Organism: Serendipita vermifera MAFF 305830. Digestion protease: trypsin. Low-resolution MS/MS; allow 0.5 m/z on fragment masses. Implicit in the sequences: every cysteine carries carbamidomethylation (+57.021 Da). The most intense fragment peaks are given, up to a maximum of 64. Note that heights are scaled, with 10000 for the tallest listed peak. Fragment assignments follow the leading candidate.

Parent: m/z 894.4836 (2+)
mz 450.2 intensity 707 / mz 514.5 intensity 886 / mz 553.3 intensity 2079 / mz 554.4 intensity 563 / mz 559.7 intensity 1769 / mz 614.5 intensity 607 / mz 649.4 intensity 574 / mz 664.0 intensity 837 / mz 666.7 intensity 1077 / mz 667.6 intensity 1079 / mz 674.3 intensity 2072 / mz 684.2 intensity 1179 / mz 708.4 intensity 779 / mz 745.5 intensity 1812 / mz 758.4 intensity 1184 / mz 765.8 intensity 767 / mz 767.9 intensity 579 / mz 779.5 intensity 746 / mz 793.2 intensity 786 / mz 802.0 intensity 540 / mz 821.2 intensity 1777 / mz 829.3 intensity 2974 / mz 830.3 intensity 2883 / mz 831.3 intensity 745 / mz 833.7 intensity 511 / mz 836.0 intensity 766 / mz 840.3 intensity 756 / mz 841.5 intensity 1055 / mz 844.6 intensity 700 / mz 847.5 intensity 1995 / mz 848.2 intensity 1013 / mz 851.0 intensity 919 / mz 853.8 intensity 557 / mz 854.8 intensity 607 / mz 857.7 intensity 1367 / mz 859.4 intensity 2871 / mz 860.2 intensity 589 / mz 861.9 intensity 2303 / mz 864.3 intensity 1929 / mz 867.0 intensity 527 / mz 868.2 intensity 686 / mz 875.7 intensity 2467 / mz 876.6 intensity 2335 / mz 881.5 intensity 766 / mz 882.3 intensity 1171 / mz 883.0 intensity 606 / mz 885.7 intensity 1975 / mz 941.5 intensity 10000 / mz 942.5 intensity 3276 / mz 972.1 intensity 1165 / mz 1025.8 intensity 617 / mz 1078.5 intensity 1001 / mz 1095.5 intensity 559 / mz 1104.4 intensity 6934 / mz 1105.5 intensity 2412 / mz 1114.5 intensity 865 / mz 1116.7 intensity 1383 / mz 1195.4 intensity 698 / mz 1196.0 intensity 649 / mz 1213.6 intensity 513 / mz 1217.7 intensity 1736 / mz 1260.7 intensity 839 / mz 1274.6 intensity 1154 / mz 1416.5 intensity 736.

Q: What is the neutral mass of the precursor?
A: A neutral mass of 1786.953 Da follows from (m/z − 1.00728) × 2.

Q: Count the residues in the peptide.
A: The peptide has 17 residues.

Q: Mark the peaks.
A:
| m/z | ion |
|---|---|
| 674.3 | y6 |
| 844.6 | y8 +AV |
| 941.5 | y9 +P |
| 1104.4 | y10 +Y |
| 1217.7 | y11 +I |
| 1274.6 | y12 +G |
| 851.0 | y16++ |
| 847.5 | b8 |
| 1114.5 | b11 +PAV |
| 553.3 | b6-H2O |
| 885.7 | precursor-H2O++ |
| 554.4 | b6-H2O 13C |
| 942.5 | y9 13C |
| 1105.5 | y10 13C |

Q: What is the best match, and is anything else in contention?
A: SIAELGIYPAVDPLDSK
Match confidence: confident, 99%